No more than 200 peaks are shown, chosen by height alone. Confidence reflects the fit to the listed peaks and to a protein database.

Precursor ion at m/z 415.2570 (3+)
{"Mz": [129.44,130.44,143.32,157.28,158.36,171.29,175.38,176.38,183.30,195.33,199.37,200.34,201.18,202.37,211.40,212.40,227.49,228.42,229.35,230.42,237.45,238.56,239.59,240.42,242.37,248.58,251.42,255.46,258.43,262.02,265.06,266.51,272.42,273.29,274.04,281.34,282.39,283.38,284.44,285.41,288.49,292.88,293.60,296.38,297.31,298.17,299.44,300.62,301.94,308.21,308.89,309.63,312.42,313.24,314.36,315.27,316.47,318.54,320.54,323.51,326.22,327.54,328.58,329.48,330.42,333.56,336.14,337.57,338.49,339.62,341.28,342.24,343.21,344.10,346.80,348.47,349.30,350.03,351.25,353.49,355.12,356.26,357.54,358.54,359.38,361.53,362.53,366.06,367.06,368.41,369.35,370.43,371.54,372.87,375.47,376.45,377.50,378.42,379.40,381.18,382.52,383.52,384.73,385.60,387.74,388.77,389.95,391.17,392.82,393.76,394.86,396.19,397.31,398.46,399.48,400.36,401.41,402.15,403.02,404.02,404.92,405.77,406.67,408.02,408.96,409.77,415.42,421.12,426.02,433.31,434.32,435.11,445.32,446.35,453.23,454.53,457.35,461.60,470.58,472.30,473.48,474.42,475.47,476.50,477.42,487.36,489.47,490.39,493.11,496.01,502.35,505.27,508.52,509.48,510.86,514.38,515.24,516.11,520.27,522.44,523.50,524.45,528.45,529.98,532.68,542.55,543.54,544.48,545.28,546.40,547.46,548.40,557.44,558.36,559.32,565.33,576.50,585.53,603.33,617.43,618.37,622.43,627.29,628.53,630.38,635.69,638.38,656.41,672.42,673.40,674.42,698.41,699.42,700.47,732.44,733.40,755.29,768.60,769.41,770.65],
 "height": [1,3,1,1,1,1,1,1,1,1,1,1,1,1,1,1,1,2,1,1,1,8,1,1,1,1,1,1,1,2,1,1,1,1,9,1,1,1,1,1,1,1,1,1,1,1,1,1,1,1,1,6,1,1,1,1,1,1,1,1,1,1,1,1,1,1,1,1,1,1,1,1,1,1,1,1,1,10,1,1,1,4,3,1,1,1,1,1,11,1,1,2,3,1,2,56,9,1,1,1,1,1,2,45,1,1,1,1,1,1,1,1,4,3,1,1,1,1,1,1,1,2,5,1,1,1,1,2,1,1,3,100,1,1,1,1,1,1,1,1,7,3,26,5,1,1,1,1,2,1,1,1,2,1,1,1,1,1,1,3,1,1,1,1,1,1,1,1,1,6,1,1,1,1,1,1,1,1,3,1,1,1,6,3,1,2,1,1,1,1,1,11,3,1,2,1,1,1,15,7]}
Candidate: REDLLAAVK[TMT6plex], 0.95
Molecular formula: C52[13C]4H99N14[15N]O16; Theoretical neutral mass: 1242.7499 Da; Precursor mass error: -0.6 ppm; Matched intensity: 65%; Bonds covered: 4 of 8; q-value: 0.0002; Species: Mus musculus; Observed mass: 1242.749 Da; Order taken from the database: R1-L5
Annotation: 435.11 = b8++; 376.45 = y1; 385.60 = b7++; 475.47 = y2; 769.41 = b7; 698.41 = b6; 350.03 = b6++; 377.50 = y1 13C; 274.04 = y3++; 238.56 = y2++; 546.40 = y3; 627.29 = b5; 476.50 = y2 13C; 699.42 = b6 13C; 547.46 = y3 13C

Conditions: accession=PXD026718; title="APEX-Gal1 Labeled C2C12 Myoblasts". The sample was obtained from Mus musculus. Experimental condition: strain: C2C12; material: myoblast cells; treatment: APEX-galectin-1 proximity labeling; extract: streptavidin enrichment of biotinylated proteins. enzyme=trypsin. The measurements used Orbitrap Fusion as the mass spectrometer and CID for fragmentation. Fragment tolerance: 0.5 m/z.